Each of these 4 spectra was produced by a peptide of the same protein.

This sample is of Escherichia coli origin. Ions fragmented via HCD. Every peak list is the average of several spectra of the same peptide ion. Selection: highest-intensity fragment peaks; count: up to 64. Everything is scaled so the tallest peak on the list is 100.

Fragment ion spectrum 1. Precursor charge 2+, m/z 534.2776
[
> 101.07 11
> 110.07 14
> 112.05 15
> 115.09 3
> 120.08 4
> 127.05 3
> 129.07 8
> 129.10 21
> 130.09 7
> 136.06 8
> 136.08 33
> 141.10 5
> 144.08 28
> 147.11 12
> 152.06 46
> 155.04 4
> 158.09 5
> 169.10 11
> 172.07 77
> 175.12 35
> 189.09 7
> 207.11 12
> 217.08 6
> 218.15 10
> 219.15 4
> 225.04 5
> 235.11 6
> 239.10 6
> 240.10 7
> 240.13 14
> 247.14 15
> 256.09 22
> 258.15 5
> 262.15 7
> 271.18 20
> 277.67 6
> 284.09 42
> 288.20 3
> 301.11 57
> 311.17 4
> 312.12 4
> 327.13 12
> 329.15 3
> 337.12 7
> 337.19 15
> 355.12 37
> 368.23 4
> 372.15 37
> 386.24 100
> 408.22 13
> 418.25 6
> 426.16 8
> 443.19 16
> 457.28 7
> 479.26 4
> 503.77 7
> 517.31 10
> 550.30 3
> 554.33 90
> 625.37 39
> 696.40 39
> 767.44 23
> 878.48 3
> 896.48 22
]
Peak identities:
* 101.07 = imm Q
* 129.10 = y1-18
* 130.09 = y1-17
* 141.10 = internal-AP-28
* 144.08 = a1
* 147.11 = y1
* 169.10 = internal-AP
* 172.07 = b1
* 218.15 = y2
* 240.13 = internal-AAP
* 271.18 = y3-18
* 277.67 = y6^2
* 284.09 = b2-17
* 301.11 = b2
* 311.17 = internal-AAAP
* 337.19 = internal-APAP
* 355.12 = b3-17
* 368.23 = y4-18
* 372.15 = b3
* 386.24 = y4
* 408.22 = internal-PAPAA
* 426.16 = b4-17
* 443.19 = b4
* 457.28 = y5
* 554.33 = y6
* 625.37 = y7
* 696.40 = y8
* 767.44 = y9
* 878.48 = y10-18
* 896.48 = y10
Ranking:
- [+43.0058]-QEAAAPAPAAK - 0.99

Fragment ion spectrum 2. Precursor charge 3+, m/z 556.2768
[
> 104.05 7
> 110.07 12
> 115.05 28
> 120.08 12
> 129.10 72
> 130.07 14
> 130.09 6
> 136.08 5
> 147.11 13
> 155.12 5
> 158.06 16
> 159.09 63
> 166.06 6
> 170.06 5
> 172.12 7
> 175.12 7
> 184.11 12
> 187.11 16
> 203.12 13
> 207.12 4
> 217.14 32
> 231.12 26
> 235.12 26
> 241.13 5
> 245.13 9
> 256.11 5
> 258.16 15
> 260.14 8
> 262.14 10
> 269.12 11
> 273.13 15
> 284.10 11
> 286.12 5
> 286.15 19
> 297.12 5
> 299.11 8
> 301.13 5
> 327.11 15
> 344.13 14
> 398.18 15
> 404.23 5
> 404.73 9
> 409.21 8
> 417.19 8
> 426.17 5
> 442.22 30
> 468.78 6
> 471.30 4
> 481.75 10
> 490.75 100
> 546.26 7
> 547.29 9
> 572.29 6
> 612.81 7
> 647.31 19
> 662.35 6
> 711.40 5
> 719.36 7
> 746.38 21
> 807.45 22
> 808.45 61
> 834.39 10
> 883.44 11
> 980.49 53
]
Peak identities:
* 104.05 = imm M
* 110.07 = imm H
* 120.08 = imm F
* 129.10 = y1-18
* 130.09 = y1-17
* 147.11 = y1
* 158.06 = b1
* 159.09 = imm W
* 203.12 = internal-VM-28
* 207.12 = internal-PH-28
* 217.14 = internal-MI-28
* 231.12 = internal-VM
* 235.12 = internal-PH
* 245.13 = internal-MI
* 258.16 = internal-WV-28
* 262.14 = y2
* 286.15 = internal-WV
* 327.11 = b2-17
* 344.13 = b2
* 409.21 = y3
* 417.19 = internal-WVM
* 426.17 = b3-17
* 442.22 = y7^2
* 481.75 = y8-18^2
* 490.75 = y8^2
* 546.26 = y4
* 547.29 = y9^2
* 572.29 = internal-PHVTH
* 612.81 = y10^2
* 647.31 = y5
* 662.35 = y11^2
* 719.36 = internal-PHVTHF
* 746.38 = y6
* 883.44 = y7
* 980.49 = y8
Ranking:
- [+43.0058]-NWVMIPHVTHFDK - 0.99

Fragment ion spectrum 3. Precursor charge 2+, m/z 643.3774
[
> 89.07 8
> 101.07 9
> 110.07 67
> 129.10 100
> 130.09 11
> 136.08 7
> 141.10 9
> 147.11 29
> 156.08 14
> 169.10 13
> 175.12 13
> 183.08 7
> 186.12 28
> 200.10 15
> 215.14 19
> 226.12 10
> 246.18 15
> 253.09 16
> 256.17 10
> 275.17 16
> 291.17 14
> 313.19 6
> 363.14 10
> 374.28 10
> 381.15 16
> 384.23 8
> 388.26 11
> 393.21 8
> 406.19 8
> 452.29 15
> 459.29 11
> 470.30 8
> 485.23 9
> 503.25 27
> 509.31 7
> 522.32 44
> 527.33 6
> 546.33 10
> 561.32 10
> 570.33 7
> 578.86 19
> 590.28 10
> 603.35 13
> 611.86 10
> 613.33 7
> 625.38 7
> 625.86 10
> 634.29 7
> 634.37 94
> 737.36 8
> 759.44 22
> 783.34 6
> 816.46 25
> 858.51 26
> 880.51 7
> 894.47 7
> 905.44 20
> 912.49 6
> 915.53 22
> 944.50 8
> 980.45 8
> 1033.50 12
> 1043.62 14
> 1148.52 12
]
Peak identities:
* 129.10 = y1-18
* 130.09 = y1-17
* 147.11 = y1
* 215.14 = a2
* 246.18 = y2
* 313.19 = internal-VNV
* 374.28 = y3
* 452.29 = b4-18
* 470.30 = b4
* 522.32 = y9^2
* 546.33 = y4
* 561.32 = b10-18^2
* 570.33 = b10^2
* 578.86 = y10^2
* 603.35 = y5
* 634.37 = precursor-18^2
* 816.46 = y7
* 894.47 = b8-18
* 912.49 = b8
* 915.53 = y8
* 1043.62 = y9
Ranking:
- ELKVNVGD[+57.0215]KVK - 0.90
- ELK[+57.0215]VNVGDKVK - 0.05
The fragments leave the site open.

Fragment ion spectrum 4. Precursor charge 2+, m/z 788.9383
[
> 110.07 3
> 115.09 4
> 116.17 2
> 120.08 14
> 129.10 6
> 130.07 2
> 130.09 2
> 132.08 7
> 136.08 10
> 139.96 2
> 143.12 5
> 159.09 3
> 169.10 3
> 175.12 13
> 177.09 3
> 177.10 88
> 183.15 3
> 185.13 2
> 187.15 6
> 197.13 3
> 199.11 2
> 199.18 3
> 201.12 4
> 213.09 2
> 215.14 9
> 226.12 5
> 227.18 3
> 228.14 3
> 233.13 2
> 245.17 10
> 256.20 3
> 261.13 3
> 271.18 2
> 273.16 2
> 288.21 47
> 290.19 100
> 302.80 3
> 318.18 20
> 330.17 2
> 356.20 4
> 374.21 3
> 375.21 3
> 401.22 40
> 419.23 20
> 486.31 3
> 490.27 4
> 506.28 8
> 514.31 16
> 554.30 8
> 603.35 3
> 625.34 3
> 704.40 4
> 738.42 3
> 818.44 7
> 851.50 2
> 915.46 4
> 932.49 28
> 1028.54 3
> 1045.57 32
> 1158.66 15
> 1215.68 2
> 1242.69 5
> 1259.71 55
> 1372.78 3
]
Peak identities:
* 120.08 = imm F
* 175.12 = y1
* 177.10 = a1
* 187.15 = internal-IT-28
* 197.13 = internal-IT-18
* 199.18 = internal-II-28
* 201.12 = internal-LS
* 215.14 = internal-IT
* 227.18 = internal-II
* 228.14 = internal-IN
* 271.18 = y2-17
* 288.21 = y2
* 290.19 = a2
* 318.18 = b2
* 401.22 = b3-18
* 419.23 = b3
* 490.27 = y4
* 514.31 = b4-18
* 603.35 = y5
* 704.40 = y6
* 818.44 = y7
* 915.46 = y8-17
* 932.49 = y8
* 1028.54 = y9-17
* 1045.57 = y9
* 1158.66 = y10
* 1242.69 = y11-17
* 1259.71 = y11
* 1372.78 = y12
Ranking:
- [+57.0215]-FITIINNTLSDIR - 0.99

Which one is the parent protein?
Dihydrolipoyllysine-residue acetyltransferase component of pyruvate dehydrogenase complex (aceF, P06959).

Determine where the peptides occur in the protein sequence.
ELKVNVGDKVK (260-270), QEAAAPAPAAK (292-302), NWVMIPHVTHFDK (419-431), FITIINNTLSDIR (614-626).

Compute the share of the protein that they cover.
They cover 48 of 630 residues (8%).